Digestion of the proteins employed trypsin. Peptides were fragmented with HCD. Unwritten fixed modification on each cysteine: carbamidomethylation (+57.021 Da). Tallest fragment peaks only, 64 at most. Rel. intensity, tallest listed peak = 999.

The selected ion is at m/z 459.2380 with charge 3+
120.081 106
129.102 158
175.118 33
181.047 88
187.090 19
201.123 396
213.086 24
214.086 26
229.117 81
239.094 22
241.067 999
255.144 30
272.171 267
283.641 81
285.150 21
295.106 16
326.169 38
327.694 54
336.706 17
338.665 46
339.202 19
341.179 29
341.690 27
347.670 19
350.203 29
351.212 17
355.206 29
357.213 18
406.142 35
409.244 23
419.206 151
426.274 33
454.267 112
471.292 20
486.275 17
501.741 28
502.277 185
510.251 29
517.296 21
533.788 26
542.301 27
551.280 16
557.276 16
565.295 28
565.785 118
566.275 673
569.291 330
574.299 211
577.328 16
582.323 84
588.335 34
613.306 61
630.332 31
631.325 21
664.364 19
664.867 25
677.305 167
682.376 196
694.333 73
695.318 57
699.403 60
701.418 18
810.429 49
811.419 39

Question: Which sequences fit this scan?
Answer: DIKPDLQFM(+15.99)PR [99%]

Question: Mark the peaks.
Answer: 120.081 -> F immonium, 175.118 -> y1, 201.123 -> a2, 213.086 -> int. PD, 229.117 -> b2, 255.144 -> y2-NH3, 272.171 -> y2, 283.641 -> y4++, 285.150 -> b5++, 326.169 -> int. PDL, 339.202 -> b3-H2O, 341.179 -> int. KPD, 341.690 -> b6++, 347.670 -> y5++, 355.206 -> y3-CH4SO, 357.213 -> b3, 419.206 -> y3, 454.267 -> b4, 501.741 -> y8-NH3++, 502.277 -> y4-CH4SO, 510.251 -> y8++, 542.301 -> y9-CH4SO++, 551.280 -> b5-H2O, 565.295 -> y9-H2O++, 565.785 -> y9-NH3++, 566.275 -> y4, 569.291 -> b5, 574.299 -> y9++, 630.332 -> y5-CH4SO, 664.364 -> b6-H2O, 677.305 -> y5-NH3, 682.376 -> b6, 694.333 -> y5, 810.429 -> b7

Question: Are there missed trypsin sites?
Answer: None present.

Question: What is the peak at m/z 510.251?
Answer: Assignment for m/z 510.251: y8++, i.e. the last 8 residues (PDLQFMPR), charge 2+.

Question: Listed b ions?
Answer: b2, b3, b4, b5, b6 and b7.